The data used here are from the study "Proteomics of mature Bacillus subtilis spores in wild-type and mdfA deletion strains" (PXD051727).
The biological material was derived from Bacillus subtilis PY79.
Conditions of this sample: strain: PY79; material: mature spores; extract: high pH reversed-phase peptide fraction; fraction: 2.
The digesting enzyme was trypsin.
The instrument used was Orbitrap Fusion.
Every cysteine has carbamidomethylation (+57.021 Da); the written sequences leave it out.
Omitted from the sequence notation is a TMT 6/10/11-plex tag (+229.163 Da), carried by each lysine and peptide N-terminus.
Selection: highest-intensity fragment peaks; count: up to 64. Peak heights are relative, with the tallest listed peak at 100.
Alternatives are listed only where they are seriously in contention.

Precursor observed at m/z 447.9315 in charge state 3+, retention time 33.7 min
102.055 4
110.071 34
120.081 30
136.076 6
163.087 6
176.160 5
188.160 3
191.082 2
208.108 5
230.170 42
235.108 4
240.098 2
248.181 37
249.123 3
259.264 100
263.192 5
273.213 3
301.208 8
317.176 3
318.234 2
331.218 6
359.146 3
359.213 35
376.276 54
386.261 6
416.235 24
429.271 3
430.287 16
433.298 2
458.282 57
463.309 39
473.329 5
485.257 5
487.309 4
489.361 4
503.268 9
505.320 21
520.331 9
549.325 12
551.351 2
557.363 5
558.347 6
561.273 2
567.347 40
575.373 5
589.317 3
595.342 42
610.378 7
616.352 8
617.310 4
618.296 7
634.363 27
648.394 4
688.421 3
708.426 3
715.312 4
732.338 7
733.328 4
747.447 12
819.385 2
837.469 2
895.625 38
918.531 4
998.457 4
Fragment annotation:
mz,ion
376.276,y1
505.320,y2
634.363,y3
747.447,y4
359.213,b1
458.282,b2
595.342,b3
708.426,b4
837.469,b5
487.309,y2-H2O
616.352,y3-H2O
331.218,a1
430.287,a2
567.347,a3
102.055,imm. E
110.071,imm. H
230.170,intact tag
Sequence: EVHLEEK
Confidence in the match: 80%
Other possibilities: VEHLEEK, probability 20%